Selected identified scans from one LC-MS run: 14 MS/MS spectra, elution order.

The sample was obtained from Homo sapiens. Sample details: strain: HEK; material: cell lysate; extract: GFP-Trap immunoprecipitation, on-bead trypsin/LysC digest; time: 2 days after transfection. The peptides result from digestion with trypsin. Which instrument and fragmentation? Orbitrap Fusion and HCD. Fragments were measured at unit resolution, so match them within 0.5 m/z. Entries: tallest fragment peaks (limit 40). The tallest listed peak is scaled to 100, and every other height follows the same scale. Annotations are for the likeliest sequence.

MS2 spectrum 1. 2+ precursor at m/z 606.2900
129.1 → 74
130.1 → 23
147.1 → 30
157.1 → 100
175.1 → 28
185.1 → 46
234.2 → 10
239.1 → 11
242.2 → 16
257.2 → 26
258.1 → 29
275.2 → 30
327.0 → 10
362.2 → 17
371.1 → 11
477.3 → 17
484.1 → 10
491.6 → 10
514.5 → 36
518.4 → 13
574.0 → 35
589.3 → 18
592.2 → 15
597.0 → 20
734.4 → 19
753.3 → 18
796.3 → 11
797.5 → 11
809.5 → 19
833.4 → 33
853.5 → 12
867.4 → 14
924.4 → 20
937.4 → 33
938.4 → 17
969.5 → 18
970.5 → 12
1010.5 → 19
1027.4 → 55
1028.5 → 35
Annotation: 129.1: y1-H2O, 147.1: y1, 157.1: a2, 185.1: b2, 257.2: y2-H2O, 258.1: y2-NH3, 275.2: y2, 514.5: y8++, 518.4: y4, 809.5: y6, 924.4: y7, 937.4: b8, 938.4: b8 iso1, 1010.5: y8-NH3, 1027.4: y8, 1028.5: y8 iso1
Proposed peptides:
- ALCDYKQDQK [0.90]

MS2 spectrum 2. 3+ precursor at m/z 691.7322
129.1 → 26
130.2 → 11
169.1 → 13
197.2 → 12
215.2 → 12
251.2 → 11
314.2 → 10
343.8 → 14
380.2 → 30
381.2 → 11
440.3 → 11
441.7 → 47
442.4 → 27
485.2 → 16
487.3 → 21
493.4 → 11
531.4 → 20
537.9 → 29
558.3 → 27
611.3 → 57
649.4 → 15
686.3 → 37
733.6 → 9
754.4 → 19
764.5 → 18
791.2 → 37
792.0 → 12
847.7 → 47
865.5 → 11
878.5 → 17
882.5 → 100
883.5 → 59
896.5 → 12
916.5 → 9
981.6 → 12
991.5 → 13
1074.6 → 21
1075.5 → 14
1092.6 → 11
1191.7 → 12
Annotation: 129.1: y1-H2O, 215.2: a2, 343.8: y6++, 380.2: b3, 381.2: b3 iso1, 441.7: y8++, 487.3: y4, 493.4: b4, 537.9: b10-H2O++, 558.3: y5, 611.3: y17+++, 733.6: y14++, 764.5: b7, 791.2: y15++, 847.7: y16++, 865.5: y8-NH3, 878.5: b8, 882.5: y8, 883.5: y8 iso1, 916.5: y17++, 981.6: y9, 991.5: b9, 1074.6: b10-H2O, 1075.5: b10-H2O iso1, 1092.6: b10, 1191.7: b11
Proposed peptides:
- LEHIDGVNLTVPVKAPSRK [0.99]

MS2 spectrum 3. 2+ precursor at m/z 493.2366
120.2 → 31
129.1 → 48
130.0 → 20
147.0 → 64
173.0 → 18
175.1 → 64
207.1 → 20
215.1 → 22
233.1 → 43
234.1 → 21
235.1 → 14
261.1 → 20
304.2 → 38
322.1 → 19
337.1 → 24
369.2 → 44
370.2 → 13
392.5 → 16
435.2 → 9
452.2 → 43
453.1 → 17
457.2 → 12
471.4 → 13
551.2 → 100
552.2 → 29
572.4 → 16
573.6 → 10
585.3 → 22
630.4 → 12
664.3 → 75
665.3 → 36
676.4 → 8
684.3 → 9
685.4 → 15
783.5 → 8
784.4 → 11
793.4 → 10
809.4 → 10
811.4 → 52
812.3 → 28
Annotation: 120.2: imm. F, 129.1: y1-H2O, 147.0: a2 or y1, 175.1: b2, 234.1: y2, 304.2: b3-H2O, 322.1: b3, 337.1: y3, 435.2: b4, 452.2: y4, 453.1: y4 iso1, 551.2: y5, 552.2: y5 iso1, 664.3: y6, 665.3: y6 iso1, 811.4: y7, 812.3: y7 iso1
Proposed peptides:
- SSFLVDCSK [0.90]

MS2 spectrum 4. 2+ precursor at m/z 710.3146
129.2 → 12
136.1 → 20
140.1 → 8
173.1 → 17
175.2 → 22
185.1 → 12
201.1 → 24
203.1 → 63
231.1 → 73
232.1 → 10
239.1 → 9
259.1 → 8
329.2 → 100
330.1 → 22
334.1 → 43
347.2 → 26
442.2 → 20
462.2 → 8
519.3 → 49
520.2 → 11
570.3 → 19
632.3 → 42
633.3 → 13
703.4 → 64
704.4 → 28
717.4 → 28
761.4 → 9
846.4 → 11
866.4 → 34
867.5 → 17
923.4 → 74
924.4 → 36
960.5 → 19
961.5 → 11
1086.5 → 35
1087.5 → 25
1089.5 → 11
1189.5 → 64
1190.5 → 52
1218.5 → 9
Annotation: 136.1: imm. Y, 175.2: y1, 203.1: a2, 231.1: b2, 259.1: y2-NH3, 329.2: y3-H2O, 334.1: b3, 347.2: y3, 462.2: y4, 519.3: y5, 520.2: y5 iso1, 632.3: y6, 633.3: y6 iso1, 703.4: y7, 704.4: y7 iso1, 866.4: y8, 867.5: y8 iso1, 923.4: y9, 924.4: y9 iso1, 1086.5: y10, 1087.5: y10 iso1, 1189.5: y11, 1190.5: y11 iso1
Proposed peptides:
- TECYGYALGDATR [0.90]

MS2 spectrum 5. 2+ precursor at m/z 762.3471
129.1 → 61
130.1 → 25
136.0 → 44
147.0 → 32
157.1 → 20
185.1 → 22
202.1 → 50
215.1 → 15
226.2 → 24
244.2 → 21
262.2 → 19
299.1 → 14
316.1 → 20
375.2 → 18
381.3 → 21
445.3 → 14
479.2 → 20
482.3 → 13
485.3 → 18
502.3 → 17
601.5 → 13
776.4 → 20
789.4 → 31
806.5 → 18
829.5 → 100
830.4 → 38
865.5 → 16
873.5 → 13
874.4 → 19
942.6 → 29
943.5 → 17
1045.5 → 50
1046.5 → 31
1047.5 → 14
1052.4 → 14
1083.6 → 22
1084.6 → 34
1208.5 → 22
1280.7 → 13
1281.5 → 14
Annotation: 129.1: y1-H2O, 136.0: imm. Y, 147.0: y1, 185.1: b2-NH3, 202.1: b2, 299.1: b3-NH3, 316.1: b3, 381.3: y3, 479.2: b4, 482.3: y4, 829.5: y7, 830.4: y7 iso1, 942.6: y8, 943.5: y8 iso1, 1045.5: y9, 1046.5: y9 iso1, 1208.5: y10
Proposed peptides:
- NSNYCLPSYTAYK [0.90]

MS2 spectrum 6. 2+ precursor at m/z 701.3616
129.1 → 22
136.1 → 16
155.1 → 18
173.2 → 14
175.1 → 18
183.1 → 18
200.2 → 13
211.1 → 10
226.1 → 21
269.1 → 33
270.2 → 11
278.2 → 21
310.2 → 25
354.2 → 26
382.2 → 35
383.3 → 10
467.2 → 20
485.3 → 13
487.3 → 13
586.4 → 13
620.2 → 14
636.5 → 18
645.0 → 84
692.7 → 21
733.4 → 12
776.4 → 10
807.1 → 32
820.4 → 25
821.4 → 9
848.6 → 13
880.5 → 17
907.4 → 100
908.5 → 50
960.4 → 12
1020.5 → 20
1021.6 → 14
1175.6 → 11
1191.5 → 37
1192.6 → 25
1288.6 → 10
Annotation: 175.1: y1, 183.1: a2, 211.1: b2, 278.2: y2, 354.2: a4, 382.2: b4, 383.3: b4 iso1, 467.2: a5, 620.2: y5, 645.0: y12++, 733.4: y6, 820.4: y7, 821.4: y7 iso1, 907.4: y8, 908.5: y8 iso1, 1020.5: y9, 1021.6: y9 iso1, 1191.5: y11, 1192.6: y11 iso1, 1288.6: y12
Proposed peptides:
- LPGNISSLNVECR [0.90]

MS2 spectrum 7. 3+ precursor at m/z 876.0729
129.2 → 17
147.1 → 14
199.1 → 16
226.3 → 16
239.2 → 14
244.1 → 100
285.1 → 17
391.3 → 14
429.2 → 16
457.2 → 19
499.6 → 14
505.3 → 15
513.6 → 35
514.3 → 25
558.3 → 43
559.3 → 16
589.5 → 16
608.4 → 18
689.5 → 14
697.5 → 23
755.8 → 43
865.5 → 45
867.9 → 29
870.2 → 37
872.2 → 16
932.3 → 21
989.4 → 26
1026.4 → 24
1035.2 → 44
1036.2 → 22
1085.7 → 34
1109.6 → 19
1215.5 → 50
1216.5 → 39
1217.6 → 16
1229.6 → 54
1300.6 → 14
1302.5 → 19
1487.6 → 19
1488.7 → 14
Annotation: 147.1: y1, 244.1: y2, 391.3: y3, 457.2: b4, 513.6: b9++, 558.3: b5, 559.3: b5 iso1, 608.4: y11++, 697.5: b13-H2O++, 870.2: prec-H2O+++, 932.3: y8, 989.4: y9, 1026.4: b9, 1035.2: y19++, 1085.7: y20++, 1109.6: b21-H2O++, 1215.5: y11, 1216.5: y11 iso1, 1302.5: y12, 1487.6: y14, 1488.7: y14 iso1
Proposed peptides:
- ATFHTPFSHLGQSPEGCSSYTFPK [0.90]

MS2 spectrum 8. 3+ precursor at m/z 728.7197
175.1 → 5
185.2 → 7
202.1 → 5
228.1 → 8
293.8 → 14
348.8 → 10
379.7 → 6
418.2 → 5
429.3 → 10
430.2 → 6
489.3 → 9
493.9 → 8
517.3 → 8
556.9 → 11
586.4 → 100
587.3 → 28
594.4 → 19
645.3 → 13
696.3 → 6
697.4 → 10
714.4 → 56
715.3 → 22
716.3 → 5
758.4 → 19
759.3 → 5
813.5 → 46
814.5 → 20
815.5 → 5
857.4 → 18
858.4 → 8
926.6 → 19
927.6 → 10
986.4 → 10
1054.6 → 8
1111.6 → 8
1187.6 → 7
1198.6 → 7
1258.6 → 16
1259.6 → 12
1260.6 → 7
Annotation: 379.7: b6++, 556.9: y10++, 714.4: y12++, 758.4: b6, 759.3: b6 iso1, 813.5: y7, 814.5: y7 iso1, 926.6: y8, 927.6: y8 iso1, 1054.6: b8-H2O, 1258.6: b10, 1259.6: b10 iso1
Proposed peptides:
- [+42.0106]-SWALEEWKEGLPTRALQK [0.90]

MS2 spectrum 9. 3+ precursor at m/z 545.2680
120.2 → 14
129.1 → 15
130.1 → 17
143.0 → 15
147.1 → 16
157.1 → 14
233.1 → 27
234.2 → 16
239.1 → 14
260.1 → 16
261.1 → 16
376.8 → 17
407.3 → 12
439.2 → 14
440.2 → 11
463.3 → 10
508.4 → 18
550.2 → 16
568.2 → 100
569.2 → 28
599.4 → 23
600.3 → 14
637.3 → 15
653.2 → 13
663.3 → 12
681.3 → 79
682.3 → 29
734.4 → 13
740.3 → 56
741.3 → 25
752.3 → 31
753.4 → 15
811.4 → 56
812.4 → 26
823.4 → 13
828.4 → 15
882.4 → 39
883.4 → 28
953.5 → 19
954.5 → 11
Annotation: 129.1: y1-H2O, 147.1: y1, 239.1: b2, 260.1: y2, 376.8: b7++, 407.3: y3, 439.2: b4, 508.4: y4, 550.2: b5-H2O, 568.2: b5, 569.2: b5 iso1, 637.3: y5, 663.3: b6-H2O, 681.3: b6, 682.3: b6 iso1, 740.3: y6, 741.3: y6 iso1, 752.3: b7, 753.4: b7 iso1, 811.4: y7, 812.4: y7 iso1, 823.4: b8, 882.4: y8, 883.4: y8 iso1, 953.5: y9, 954.5: y9 iso1
Proposed peptides:
- HTEAEIAAACETFLK [0.90]

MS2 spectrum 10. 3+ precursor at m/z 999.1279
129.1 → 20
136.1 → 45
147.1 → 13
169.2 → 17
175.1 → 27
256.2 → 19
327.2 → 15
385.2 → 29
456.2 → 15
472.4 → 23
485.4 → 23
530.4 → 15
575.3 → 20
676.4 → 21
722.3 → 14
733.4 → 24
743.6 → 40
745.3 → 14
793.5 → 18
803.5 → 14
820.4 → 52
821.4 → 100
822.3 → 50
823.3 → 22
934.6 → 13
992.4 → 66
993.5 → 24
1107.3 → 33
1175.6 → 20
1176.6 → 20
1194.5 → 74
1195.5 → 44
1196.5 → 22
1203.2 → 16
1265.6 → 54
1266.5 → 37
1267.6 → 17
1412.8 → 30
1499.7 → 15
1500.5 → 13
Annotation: 136.1: imm. Y, 175.1: y1, 385.2: y3, 472.4: y4, 575.3: y5, 676.4: y6, 722.3: b6, 733.4: y7, 793.5: a7, 803.5: b7-H2O or y8-NH3, 820.4: y8, 821.4: b7, 822.3: b7 iso1, 992.4: y10, 993.5: y10 iso1, 1107.3: y11, 1175.6: b11, 1194.5: y12, 1195.5: y12 iso1, 1265.6: y13, 1266.5: y13 iso1, 1412.8: y14, 1499.7: y15, 1500.5: y15 iso1
Proposed peptides:
- KYSDVEVPASVTGYSFASDGDSGTCSPLR [0.90]

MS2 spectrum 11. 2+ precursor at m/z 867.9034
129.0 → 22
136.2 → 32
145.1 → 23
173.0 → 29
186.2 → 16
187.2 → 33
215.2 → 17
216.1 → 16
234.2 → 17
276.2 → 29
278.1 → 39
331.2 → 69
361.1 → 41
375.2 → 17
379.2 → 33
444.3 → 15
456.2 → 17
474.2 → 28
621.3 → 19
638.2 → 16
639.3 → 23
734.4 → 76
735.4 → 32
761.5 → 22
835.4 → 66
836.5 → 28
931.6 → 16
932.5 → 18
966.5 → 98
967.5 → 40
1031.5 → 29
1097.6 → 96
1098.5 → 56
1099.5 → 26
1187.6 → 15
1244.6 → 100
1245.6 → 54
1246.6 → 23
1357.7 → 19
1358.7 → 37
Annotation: 136.2: imm. Y, 145.1: a2, 173.0: b2, 276.2: y2 or b3, 375.2: y3, 456.2: y4-H2O, 474.2: b5-NH3 or y4, 621.3: b6-NH3, 638.2: b6, 734.4: y6, 735.4: y6 iso1, 835.4: y7, 836.5: y7 iso1, 966.5: y8, 967.5: y8 iso1, 1097.6: y9, 1244.6: y10, 1245.6: y10 iso1, 1358.7: y11
Proposed peptides:
- TACTNFMMTPYVVTR [0.90]

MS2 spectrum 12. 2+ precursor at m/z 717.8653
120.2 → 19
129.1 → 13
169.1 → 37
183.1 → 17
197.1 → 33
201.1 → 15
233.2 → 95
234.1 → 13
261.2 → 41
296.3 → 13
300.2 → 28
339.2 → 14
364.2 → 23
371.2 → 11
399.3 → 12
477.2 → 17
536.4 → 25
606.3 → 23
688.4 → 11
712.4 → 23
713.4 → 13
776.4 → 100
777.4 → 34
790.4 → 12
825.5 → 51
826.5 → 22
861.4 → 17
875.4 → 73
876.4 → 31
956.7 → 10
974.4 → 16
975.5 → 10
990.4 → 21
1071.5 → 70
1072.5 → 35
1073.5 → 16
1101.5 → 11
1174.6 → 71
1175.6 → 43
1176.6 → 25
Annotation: 233.2: a2, 261.2: b2, 364.2: b3, 477.2: y4, 536.4: y10++, 606.3: y5, 688.4: a7, 776.4: y7, 777.4: y7 iso1, 875.4: y8, 876.4: y8 iso1, 974.4: y9, 975.5: y9 iso1, 1071.5: y10, 1072.5: y10 iso1, 1174.6: y11, 1175.6: y11 iso1
Proposed peptides:
- FICPVVGLEMNGR [0.90]

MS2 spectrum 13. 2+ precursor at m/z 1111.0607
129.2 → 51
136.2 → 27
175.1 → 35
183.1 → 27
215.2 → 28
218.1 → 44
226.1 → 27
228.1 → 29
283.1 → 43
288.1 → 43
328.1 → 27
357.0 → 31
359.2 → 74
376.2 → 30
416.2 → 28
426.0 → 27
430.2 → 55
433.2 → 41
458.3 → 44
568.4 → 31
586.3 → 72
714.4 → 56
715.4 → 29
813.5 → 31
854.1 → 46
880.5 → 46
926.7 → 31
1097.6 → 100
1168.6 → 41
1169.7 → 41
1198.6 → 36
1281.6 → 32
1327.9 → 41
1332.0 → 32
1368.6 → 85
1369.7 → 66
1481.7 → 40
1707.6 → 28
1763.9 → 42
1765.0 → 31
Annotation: 129.2: y1-H2O, 136.2: imm. Y, 218.1: y2, 288.1: b3, 359.2: b4, 376.2: y4, 430.2: a5, 458.3: b5, 854.1: y16++, 880.5: y8, 1097.6: y10, 1168.6: y11, 1281.6: y12, 1368.6: y13, 1369.7: y13 iso1, 1481.7: y14, 1763.9: y17, 1765.0: y17 iso1
Proposed peptides:
- ATDAVGPQLSLANCYEVLSAAK [0.90]

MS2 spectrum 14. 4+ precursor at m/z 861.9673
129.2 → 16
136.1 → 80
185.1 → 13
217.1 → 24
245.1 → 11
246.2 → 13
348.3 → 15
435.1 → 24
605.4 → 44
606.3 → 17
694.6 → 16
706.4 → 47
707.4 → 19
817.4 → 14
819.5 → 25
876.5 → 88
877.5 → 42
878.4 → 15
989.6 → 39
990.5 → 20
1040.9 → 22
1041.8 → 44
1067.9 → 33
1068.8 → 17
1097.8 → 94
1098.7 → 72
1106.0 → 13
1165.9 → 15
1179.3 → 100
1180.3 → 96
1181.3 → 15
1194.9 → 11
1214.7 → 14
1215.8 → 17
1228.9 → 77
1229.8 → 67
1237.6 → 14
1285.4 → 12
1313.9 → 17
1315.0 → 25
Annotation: 129.2: y1-H2O, 136.1: imm. Y, 217.1: a2, 245.1: b2, 348.3: y4, 435.1: y5, 605.4: y7, 606.3: y7 iso1, 694.6: b18+++, 706.4: y8, 707.4: y8 iso1, 819.5: y9, 876.5: y10, 877.5: y10 iso1, 989.6: y11, 990.5: y11 iso1, 1040.9: b18++, 1067.9: y30+++, 1097.8: b19++, 1179.3: b20++, 1228.9: b21++, 1285.4: b22++, 1313.9: b23++
Proposed peptides:
- MLGNLLRPPYERPELPTCLYVIGLTGISGSGK [0.90]